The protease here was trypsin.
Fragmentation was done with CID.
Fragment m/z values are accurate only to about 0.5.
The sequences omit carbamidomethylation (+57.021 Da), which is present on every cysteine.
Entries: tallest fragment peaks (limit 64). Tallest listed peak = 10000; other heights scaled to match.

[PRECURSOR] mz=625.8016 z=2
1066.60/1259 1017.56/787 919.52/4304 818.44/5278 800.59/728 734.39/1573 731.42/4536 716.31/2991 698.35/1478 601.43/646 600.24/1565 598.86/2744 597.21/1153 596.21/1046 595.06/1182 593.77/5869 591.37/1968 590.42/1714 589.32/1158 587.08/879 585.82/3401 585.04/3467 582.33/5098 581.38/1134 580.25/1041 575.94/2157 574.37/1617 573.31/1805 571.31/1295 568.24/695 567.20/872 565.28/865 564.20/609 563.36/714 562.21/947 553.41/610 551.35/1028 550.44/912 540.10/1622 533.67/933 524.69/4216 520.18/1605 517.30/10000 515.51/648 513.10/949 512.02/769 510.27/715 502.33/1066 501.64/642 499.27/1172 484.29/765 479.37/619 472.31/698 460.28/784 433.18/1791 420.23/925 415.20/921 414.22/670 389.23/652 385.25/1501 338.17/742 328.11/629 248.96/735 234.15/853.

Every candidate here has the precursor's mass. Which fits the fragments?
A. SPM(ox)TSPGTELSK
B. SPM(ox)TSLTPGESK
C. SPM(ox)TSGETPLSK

Result: B, SPM(ox)TSLTPGESK. Matched b and y ion counts: 11 for A, 14 for B and 12 for C.

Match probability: 0.99
Labelled peaks: y2 at 234.15; y4 at 420.23; y5 at 517.30; y7 at 731.42; y8 at 818.44; y9 at 919.52; y9^2 at 460.28; y10 at 1066.60; y11^2 at 582.33; b4 at 433.18; b5 at 520.18; b7 at 734.39; b10 at 1017.56; y5-H2O at 499.27; y8-H2O at 800.59; b4-H2O at 415.20; b7-H2O at 716.31